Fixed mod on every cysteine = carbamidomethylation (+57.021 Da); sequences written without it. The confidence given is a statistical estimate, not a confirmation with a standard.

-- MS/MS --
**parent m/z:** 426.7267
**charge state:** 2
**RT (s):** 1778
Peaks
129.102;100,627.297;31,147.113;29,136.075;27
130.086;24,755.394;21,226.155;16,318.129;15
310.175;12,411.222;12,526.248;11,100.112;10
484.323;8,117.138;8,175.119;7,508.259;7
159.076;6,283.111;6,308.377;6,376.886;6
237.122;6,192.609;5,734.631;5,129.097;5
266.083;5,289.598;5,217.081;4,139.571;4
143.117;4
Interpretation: PKTDTYK (99%)
Modified residues: none
Chemical formula: C38H61N9O13
Theoretical neutral mass: 851.4389 Da
Explained intensity: 75%
Source protein: Immunoglobulin G-binding protein G (spg, P06654)
Protein positions: 224-230
Organism: Streptococcus sp.
Observed mass: 851.439 Da
Peptide ends: one end was not made by the enzyme
Order not shown by the fragments: none
Annotated peaks: {"129.10": "y1-H2O", "130.09": "y1-NH3", "136.08": "Y immonium", "147.11": "y1", "217.08": "int. TD", "226.16": "b2", "310.18": "y2", "318.13": "int. TDT", "411.22": "y3", "526.25": "y4", "627.30": "y5", "755.39": "y6"}

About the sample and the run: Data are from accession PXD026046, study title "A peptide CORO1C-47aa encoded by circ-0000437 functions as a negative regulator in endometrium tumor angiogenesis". Taxonomy: Homo sapiens. Experimental condition: strain: HEC-1-B; material: cells; treatment: anti-HA immunoprecipitation. The peptides come from proteins digested with trypsin. The mass spectrometer used was LTQ Orbitrap Elite, with HCD as the fragmentation method.